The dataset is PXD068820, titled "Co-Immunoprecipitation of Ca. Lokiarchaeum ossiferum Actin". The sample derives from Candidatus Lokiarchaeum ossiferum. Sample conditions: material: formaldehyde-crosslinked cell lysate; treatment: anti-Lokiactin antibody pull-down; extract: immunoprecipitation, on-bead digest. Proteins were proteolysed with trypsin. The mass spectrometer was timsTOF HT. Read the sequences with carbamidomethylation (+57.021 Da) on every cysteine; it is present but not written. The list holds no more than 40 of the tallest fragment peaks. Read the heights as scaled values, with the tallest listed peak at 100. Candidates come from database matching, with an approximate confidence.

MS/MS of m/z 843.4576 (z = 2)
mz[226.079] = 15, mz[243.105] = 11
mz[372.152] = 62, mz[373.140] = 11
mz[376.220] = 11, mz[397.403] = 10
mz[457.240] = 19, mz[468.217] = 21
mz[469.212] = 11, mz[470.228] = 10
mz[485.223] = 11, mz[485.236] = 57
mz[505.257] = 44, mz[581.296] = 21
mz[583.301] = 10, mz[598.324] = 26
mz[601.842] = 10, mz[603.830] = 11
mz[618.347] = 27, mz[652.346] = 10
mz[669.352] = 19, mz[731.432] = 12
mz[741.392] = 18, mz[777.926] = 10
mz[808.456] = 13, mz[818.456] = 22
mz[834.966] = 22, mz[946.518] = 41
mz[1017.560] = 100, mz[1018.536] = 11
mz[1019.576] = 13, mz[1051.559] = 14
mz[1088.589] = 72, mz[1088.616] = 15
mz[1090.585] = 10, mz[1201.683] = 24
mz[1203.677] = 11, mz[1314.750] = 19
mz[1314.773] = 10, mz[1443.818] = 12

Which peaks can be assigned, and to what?
376.22 is y3; 505.26 is y4; 618.35 is y5; 731.43 is y6; 818.46 is y7; 946.52 is y8; 1017.56 is y9; 1088.59 is y10; 1201.68 is y11; 1314.77 is y12; 1443.82 is y13; 243.11 is b2; 372.15 is b3; 485.24 is b4; 598.32 is b5; 669.35 is b6; 777.93 is y14-NH3²⁺; 226.08 is b2-NH3; 468.22 is b4-NH3; 581.30 is b5-NH3; 1051.56 is b10-NH3; 457.24 is a4

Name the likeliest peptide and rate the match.
NQELLAAQSLIETQK, very high

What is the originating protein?
Chromosome partition protein Smc (NEF87_003522, A0ABY6HUP1), residues 237 to 251.

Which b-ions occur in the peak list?
b2, b3, b4, b5 and b6.

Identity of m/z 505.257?
m/z 505.257, ion y4, the last 4 residues (ETQK), charge 1+.